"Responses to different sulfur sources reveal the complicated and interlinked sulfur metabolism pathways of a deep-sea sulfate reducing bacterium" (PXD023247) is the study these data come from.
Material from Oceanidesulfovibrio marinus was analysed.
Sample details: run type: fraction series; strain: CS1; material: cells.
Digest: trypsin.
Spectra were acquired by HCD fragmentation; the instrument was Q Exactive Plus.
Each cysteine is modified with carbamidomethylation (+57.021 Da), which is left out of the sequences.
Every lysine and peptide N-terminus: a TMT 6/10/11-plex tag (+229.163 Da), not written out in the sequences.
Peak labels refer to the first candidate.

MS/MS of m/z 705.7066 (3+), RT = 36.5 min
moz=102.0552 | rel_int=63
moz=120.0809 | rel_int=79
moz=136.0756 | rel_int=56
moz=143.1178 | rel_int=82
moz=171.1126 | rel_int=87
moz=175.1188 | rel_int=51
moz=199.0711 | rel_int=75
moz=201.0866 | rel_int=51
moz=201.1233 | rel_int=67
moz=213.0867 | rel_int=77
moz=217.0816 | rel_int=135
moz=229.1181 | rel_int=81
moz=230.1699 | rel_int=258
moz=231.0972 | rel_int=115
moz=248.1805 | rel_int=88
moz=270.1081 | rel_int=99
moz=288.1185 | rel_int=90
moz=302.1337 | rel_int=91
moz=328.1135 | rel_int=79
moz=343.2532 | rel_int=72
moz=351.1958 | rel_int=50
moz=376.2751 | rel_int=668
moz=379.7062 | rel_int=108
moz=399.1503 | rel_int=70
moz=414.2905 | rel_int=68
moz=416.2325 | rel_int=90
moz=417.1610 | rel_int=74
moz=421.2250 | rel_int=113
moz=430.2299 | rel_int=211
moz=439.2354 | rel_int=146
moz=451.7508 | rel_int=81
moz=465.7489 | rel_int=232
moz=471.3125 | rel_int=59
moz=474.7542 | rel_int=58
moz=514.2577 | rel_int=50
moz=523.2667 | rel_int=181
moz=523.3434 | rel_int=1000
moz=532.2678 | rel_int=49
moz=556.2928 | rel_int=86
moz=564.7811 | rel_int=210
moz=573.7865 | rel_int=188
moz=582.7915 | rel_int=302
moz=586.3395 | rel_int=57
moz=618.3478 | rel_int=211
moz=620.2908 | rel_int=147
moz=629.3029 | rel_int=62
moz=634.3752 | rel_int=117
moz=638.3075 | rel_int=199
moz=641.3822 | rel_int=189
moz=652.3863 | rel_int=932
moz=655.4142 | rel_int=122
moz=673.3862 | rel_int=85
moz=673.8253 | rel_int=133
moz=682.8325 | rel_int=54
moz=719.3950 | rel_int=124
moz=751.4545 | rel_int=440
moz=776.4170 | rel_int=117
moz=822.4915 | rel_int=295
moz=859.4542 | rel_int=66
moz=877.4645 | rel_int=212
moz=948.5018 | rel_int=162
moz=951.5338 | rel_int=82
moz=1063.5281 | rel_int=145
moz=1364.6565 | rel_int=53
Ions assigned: 102.0552 is immonium E; 120.0809 is immonium F; 143.1178 is int AV-CO; 171.1126 is int AV; 199.0711 is int DT-H2O; 201.0866 is int EA; 201.1233 is int VE-CO; 213.0867 is int TE-H2O; 217.0816 is int DT; 229.1181 is int VE; 230.1699 is intact tag; 231.0972 is int TE; 270.1081 is int TAD-H2O; 288.1185 is int TAD; 302.1337 is int TEA; 343.2532 is b1; 376.2751 is y1; 414.2905 is b2; 417.1610 is int ADTE; 471.3125 is b3; 523.3434 is y2; 618.3478 is b4; 634.3752 is y3-H2O; 652.3863 is y3; 719.3950 is b5; 751.4545 is y4; 776.4170 is b6; 822.4915 is y5; 859.4542 is b7-H2O; 877.4645 is b7; 948.5018 is b8; 951.5338 is y6; 1063.5281 is b9; 1364.6565 is b12
Top candidate: LAGM[+15.9949]TGTADTEAVEFK 99%
Chemical formula: C86[13C]8H153N19[15N]2O31S; Monoisotopic mass: 2114.0971 Da; Precursor error: +0.4 ppm; Bonds covered: 15 of 15; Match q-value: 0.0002; Protein: Protein translocase subunit SecA (secA, A0A6P1ZP92); Location: 369-384; Organism: Oceanidesulfovibrio marinus